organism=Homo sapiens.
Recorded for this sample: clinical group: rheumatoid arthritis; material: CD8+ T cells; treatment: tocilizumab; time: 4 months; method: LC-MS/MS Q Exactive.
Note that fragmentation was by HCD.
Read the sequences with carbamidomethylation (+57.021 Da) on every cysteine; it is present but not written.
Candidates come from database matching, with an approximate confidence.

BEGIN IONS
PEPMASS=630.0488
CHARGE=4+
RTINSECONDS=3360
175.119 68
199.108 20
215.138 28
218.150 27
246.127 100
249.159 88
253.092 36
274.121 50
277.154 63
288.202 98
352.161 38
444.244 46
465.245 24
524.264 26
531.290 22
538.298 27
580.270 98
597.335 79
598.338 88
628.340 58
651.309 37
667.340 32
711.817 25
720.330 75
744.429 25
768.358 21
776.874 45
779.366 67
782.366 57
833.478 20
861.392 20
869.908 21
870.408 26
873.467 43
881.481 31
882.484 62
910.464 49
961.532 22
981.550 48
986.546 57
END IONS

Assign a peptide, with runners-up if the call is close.
HDVLDAQWLYDNHKDESYLR, 99%

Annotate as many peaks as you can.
{"b5": 580.270, "y2": 288.202, "internal LY-CO": 249.159, "y11^2+": 720.330, "y1": 175.119, "b7": 779.366, "internal LY": 277.154, "y6": 782.366, "y7": 910.464, "y12^2+": 776.874, "b3": 352.161, "b6": 651.309, "b2": 253.092, "y5": 667.340, "y4": 538.298, "y13^2+ 13C": 870.408, "y8^2+": 524.264, "y11-NH3^2+": 711.817, "b4": 465.245, "y13^2+": 869.908, "y12-NH3^2+": 768.358, "y13-NH3^2+": 861.392}

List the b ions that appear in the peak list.
b2, b3, b4, b5, b6 and b7.

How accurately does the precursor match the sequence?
-2.4 ppm, based on a calculated m/z of 630.0503.

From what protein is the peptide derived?
H/ACA ribonucleoprotein complex subunit DKC1 (DKC1, O60832), residues 264 to 283.